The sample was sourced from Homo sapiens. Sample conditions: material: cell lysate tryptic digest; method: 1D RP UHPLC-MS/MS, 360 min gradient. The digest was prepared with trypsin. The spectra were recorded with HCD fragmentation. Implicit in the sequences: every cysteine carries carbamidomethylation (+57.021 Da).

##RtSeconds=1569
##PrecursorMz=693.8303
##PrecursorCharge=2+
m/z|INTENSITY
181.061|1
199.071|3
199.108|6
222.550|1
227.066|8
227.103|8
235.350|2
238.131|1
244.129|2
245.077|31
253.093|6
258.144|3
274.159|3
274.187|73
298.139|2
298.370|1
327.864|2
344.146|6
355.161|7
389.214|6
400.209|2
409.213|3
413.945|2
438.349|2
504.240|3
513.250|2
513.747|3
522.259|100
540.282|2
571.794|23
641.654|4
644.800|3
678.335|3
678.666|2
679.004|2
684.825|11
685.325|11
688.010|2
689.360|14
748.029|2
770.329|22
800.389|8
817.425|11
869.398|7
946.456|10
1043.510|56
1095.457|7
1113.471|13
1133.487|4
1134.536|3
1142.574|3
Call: EDVPEQGKDDVR
Reliability: firm, 99%
Share of listed intensity explained: 81%
Source protein: Putative E3 ubiquitin-protein ligase UBR7 (UBR7, Q8N806)
Residues: 238-249
Protein's organism: Homo sapiens
Neutral mass: 1385.646 Da
Stretches of unproven order: E1-D2, G7-K8, V11-R12
Fragment ions: int PE-CO = 199.11 | b2-H2O = 227.07 | int PE = 227.10 | int KD = 244.13 | b2 = 245.08 | y2 = 274.19 | b3 = 344.15 | int PEQ = 355.16 | y3 = 389.21 | y7-H2O++ = 400.21 | y7++ = 409.21 | y4 = 504.24 | y9-H2O++ = 513.25 | y9-NH3++ = 513.75 | y9++ = 522.26 | y10++ = 571.79 | prec-H2O++ = 684.83 | prec-H2O++ isotope = 685.33 | y6 = 689.36 | y7-NH3 = 800.39 | y8 = 946.46 | y9 = 1043.51 | b10-H2O = 1095.46 | b10 = 1113.47 | y10 = 1142.57